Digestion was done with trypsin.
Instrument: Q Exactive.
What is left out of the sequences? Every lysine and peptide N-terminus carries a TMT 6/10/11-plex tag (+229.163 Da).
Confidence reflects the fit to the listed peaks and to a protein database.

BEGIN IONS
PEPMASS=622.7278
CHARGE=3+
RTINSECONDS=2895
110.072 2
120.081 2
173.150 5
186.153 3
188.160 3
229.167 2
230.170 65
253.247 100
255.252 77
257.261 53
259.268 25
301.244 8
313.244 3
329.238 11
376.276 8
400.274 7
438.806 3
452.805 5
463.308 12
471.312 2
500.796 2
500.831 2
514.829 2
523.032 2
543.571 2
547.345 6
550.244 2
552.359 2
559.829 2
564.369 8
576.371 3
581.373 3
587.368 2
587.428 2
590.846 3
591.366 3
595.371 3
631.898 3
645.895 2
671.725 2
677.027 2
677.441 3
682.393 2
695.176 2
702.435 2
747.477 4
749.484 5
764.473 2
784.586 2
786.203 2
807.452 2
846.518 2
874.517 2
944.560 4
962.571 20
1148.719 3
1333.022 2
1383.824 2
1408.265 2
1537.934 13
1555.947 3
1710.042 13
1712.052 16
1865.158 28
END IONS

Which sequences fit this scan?
VAFKPTSTISK (0.99)

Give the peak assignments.
120.081 [F immonium], 230.170 [cleaved tag], 301.244 [a1+], 329.238 [b1+], 376.276 [y1+], 400.274 [b2+], 452.805 [b4++], 463.308 [y2+], 547.345 [b3+], 595.371 [b7++], 645.895 [b8++], 677.441 [y4+], 702.435 [b9++], 764.473 [y5+], 944.560 [y7-H2O+], 962.571 [y7+], 1537.934 [y10+]

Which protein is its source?
Chorismate synthase (KIW84_064972, A0A9D5A8Z2, Pisum sativum), residues 350 to 360.